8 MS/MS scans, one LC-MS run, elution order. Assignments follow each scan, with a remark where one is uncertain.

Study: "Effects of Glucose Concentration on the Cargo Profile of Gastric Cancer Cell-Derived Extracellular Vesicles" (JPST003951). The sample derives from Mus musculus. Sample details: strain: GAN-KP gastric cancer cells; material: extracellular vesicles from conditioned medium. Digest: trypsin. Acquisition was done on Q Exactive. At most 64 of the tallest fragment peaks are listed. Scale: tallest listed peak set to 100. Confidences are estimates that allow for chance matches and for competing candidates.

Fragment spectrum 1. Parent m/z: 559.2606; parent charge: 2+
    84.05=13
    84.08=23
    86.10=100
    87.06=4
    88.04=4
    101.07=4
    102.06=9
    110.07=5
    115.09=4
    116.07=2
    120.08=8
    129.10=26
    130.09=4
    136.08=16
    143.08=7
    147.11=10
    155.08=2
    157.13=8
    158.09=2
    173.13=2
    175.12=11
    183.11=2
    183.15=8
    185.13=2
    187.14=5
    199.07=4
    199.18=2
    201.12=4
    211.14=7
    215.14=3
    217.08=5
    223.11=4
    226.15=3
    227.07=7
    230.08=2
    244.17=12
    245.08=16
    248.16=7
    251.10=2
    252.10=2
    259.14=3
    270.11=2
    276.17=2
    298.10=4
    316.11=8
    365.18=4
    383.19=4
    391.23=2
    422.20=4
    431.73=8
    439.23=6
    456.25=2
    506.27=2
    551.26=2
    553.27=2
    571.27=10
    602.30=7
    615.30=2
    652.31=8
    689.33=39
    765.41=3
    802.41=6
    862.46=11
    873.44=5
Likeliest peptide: EDAISYYTR - almost certain
Peak labels: [(84.05, "Imm-E-H2O"), (86.10, "Imm-L/I"), (88.04, "Imm-D"), (102.06, "a1"), (136.08, "Imm-Y"), (157.13, "int. AI-CO"), (158.09, "y1-NH3"), (173.13, "int. IS-CO"), (175.12, "y1"), (183.11, "int. IS-H2O"), (185.13, "int. AI"), (201.12, "int. IS"), (217.08, "a2"), (223.11, "int. SY-CO"), (227.07, "b2-H2O"), (245.08, "b2"), (251.10, "int. SY"), (259.14, "y2-NH3"), (276.17, "y2"), (298.10, "b3-H2O"), (316.11, "b3"), (422.20, "y3-NH3"), (439.23, "y3"), (602.30, "y4"), (689.33, "y5"), (802.41, "y6"), (873.44, "y7")]
Probable co-eluting peptide: KPTEDPANDTVDFPK (3+, m/z 558.61): y1 147.11, b2 226.15, y2 244.17, y3 391.23, b4 456.25, y4 506.27, b5 571.27

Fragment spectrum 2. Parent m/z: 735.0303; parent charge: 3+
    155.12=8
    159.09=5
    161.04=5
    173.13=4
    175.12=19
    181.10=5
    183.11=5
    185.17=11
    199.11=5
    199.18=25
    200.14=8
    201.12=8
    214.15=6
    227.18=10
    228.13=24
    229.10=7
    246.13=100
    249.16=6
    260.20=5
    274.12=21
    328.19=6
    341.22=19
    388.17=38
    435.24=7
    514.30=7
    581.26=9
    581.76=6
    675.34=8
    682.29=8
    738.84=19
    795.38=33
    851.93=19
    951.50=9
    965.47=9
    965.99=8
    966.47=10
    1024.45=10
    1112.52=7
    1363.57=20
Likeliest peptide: C(+57.02)LNLILISDHGMEQGSC(+57.02)KK - almost certain
Peak labels: [(173.13, "int. IS-CO"), (183.11, "int. IS-H2O"), (199.18, "int. LI-CO"), (200.14, "int. LN-CO"), (201.12, "int. IS"), (227.18, "int. LI"), (228.13, "int. LN"), (246.13, "a2"), (274.12, "b2"), (341.22, "int. LNL"), (388.17, "b3"), (435.24, "y3"), (581.26, "y10++"), (675.34, "b12-H2O++"), (682.29, "y12++"), (738.84, "y13++"), (795.38, "y14++"), (851.93, "y15++"), (965.47, "y17++"), (1024.45, "y9"), (1363.57, "y12")]

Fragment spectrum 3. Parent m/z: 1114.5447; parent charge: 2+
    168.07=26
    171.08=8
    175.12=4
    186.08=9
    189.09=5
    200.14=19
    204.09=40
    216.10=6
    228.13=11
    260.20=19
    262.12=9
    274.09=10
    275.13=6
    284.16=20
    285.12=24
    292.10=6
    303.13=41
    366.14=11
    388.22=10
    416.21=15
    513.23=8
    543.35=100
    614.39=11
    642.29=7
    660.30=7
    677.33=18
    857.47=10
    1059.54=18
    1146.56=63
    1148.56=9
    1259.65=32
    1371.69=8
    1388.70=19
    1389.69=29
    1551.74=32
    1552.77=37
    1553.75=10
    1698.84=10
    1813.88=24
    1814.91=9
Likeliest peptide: STNINFYEISSDENAPSVIK - almost certain
Peak labels: [(171.08, "b2-H2O"), (189.09, "b2"), (200.14, "int. NI-CO"), (216.10, "int. TN"), (228.13, "int. NI"), (260.20, "y2"), (262.12, "int. NF"), (275.13, "a3"), (284.16, "int. PSV"), (285.12, "b3-H2O"), (303.13, "b3"), (388.22, "a4"), (416.21, "b4"), (513.23, "b5-NH3"), (543.35, "y5"), (614.39, "y6"), (660.30, "b6-NH3"), (677.33, "b6"), (857.47, "y8"), (1059.54, "y10"), (1146.56, "y11"), (1259.65, "y12"), (1371.69, "y13-NH3"), (1388.70, "y13"), (1389.69, "y13 isotope"), (1551.74, "y14"), (1698.84, "y15")]

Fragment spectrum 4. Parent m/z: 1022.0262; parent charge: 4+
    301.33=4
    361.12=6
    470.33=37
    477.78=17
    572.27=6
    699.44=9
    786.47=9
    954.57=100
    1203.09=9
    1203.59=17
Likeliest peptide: NITNELLQIEPEKTQC(+57.02)TAEC(+57.02)EAFVQALPASGTAPLLK - about even
Peak labels: [(361.12, "int. AEC(+57.02)"), (470.33, "y4"), (477.78, "y10++"), (572.27, "b5"), (699.44, "y7"), (786.47, "y8"), (954.57, "y10")]

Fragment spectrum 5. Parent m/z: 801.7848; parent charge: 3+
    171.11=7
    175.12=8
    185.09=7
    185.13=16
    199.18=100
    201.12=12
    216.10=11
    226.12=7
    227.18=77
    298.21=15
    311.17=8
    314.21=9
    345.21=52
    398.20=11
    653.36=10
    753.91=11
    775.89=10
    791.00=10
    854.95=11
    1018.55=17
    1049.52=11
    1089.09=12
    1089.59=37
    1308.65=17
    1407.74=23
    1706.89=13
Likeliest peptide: ILAASGALSLVVMKDISQNFPTK - highly likely
Peak labels: [(185.13, "int. LA"), (199.18, "a2"), (201.12, "int. LS"), (216.10, "int. SQ"), (227.18, "b2"), (298.21, "b3"), (314.21, "int. LSL"), (345.21, "y3"), (753.91, "y13++"), (1049.52, "y9"), (1089.09, "y21++"), (1308.65, "y11"), (1407.74, "y12"), (1706.89, "y15")]

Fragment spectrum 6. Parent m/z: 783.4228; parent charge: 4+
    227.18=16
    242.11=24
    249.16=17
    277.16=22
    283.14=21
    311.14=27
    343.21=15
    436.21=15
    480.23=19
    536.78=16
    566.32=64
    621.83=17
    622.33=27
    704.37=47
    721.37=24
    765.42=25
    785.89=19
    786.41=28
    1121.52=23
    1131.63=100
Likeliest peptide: STALANQAAMLYVILYFEPSILHTHQAK - about even
Peak labels: [(227.18, "int. IL"), (242.11, "b3-H2O"), (249.16, "int. LY-CO"), (277.16, "int. LY"), (283.14, "int. YF-CO"), (311.14, "int. YF"), (566.32, "y10++"), (621.83, "y11-H2O++"), (622.33, "y11-NH3++"), (704.37, "y12++"), (721.37, "y6"), (785.89, "y13++"), (1131.63, "y10")]

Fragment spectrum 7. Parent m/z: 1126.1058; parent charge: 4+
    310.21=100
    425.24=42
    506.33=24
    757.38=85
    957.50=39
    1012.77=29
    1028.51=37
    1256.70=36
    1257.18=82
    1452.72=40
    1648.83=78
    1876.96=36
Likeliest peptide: DLPVLLQLSTSSHQDNLQPVLLTLQVDYTLQASLSLMNHR - about even
Peak labels: [(310.21, "int. LPV"), (425.24, "b4"), (757.38, "y6"), (957.50, "y8"), (1028.51, "y9"), (1256.70, "y22++"), (1257.18, "b23++"), (1648.83, "y14")]

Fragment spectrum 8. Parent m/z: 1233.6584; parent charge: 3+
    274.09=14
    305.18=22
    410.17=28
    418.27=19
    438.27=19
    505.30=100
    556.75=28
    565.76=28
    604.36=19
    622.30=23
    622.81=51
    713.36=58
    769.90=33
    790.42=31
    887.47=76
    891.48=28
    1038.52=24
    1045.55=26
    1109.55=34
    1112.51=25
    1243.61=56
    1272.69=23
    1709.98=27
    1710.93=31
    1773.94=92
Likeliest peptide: DGPSAGC(+57.02)TIVTALLSLALGQPVLQNLAM(+15.99)TGEVSLTGK - highly likely
Peak labels: [(305.18, "y3"), (410.17, "b5-H2O"), (418.27, "y4"), (438.27, "int. QPVL"), (505.30, "y5"), (604.36, "y6"), (790.42, "y8"), (887.47, "y17++"), (891.48, "y9"), (1038.52, "y10"), (1045.55, "y11-CH4SO"), (1109.55, "y11"), (1112.51, "b12-H2O"), (1243.61, "b13"), (1773.94, "y17")]